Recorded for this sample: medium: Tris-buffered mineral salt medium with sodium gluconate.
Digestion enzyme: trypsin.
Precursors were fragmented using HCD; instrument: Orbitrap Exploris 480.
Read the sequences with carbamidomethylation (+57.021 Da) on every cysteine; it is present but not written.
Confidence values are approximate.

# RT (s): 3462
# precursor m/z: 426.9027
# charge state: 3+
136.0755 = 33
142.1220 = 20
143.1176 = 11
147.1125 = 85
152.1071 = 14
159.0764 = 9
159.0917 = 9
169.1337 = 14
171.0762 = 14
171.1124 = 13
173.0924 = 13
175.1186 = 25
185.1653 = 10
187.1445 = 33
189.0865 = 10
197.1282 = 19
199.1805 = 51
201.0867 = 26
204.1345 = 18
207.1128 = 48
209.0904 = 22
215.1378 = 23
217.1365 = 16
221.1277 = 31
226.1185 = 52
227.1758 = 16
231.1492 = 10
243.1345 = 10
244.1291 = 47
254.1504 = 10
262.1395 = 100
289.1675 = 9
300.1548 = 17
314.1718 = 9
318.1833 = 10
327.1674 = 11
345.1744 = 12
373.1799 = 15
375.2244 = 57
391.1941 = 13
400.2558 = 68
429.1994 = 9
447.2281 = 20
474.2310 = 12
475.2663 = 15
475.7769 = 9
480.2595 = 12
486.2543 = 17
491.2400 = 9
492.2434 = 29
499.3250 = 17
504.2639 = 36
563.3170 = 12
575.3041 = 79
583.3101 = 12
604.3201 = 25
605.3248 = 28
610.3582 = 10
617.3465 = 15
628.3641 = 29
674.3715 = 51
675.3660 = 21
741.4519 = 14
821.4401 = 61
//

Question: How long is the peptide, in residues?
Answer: It contains 11 residues.

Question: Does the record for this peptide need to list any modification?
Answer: The answer is no.

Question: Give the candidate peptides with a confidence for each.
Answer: {"LTDKFVAEIDK": "very high, 99%"}

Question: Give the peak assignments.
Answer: internal VA-CO (143.1176), y1+ (147.1125), internal VA (171.1124), internal AE-CO (173.0924), a2+ (187.1445), b2-H2O+ (197.1282), internal AE (201.0867), b2+ (215.1378), internal EI (243.1345), y2-H2O+ (244.1291), y2+ (262.1395), internal VAE (300.1548), internal AEI (314.1718), internal FVA (318.1833), internal TDK-H2O (327.1674), internal TDK (345.1744), y3+ (375.2244), internal DKF (391.1941), internal AEID (429.1994), y8++ (475.2663), y4-H2O+ (486.2543), internal TDKF (492.2434), y4+ (504.2639), y5+ (575.3041), y10++ (583.3101), b5+ (605.3248), y6+ (674.3715), y7+ (821.4401)
Likely interfering peptide: ILEVPVGK (2+), giving y2+ (204.1345), b2+ (227.1758), y4+ (400.2558), y5+ (499.3250), y6+ (628.3641), y7+ (741.4519)